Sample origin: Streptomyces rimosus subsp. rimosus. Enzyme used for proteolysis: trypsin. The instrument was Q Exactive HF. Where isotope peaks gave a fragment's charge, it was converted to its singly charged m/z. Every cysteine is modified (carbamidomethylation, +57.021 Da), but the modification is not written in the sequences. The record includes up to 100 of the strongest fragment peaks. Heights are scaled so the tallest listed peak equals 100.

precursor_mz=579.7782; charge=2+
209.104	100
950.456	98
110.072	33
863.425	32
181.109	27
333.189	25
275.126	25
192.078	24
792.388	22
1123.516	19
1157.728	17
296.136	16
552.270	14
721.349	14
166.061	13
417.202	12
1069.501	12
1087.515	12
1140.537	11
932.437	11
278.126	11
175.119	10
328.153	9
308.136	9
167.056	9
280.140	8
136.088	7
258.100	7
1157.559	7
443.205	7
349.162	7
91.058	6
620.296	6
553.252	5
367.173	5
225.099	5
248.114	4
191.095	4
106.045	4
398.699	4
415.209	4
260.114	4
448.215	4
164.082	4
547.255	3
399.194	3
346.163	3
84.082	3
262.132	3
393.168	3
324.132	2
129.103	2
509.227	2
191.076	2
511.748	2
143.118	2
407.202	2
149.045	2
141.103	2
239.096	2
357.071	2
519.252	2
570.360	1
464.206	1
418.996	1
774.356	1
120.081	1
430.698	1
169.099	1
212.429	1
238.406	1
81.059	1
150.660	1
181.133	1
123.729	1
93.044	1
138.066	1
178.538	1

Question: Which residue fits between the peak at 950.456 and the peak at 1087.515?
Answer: Delta = 137.059; match: histidine (H) (residue mass 137.059).

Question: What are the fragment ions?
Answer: [(175.119, "y1+ +R"), (333.189, "y3+ +SA"), (448.215, "y4+ +D"), (519.252, "y5+ +A"), (620.296, "y6+ +T"), (721.349, "y7+ +T"), (792.388, "y8+ +A"), (863.425, "y9+ +A"), (950.456, "y10+ +S"), (1087.515, "y11+ +H"), (209.104, "b2+ +AH"), (296.136, "b3+ +S"), (367.173, "b4+ +A"), (932.437, "y10-H2O+"), (1069.501, "y11-H2O+"), (191.095, "b2-H2O+"), (278.126, "b3-H2O+"), (349.162, "b4-H2O+"), (181.109, "a2+"), (225.099, "internal HS"), (110.072, "imm. H")]

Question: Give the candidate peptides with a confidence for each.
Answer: AHSAATTADSAR
Confidence in the match: 99%
Alternative assignments: n/a

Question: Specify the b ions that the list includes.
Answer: b2, b3 and b4.

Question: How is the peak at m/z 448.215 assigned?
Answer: m/z 448.215, ion y4+, the last 4 residues (DSAR), charge 1+.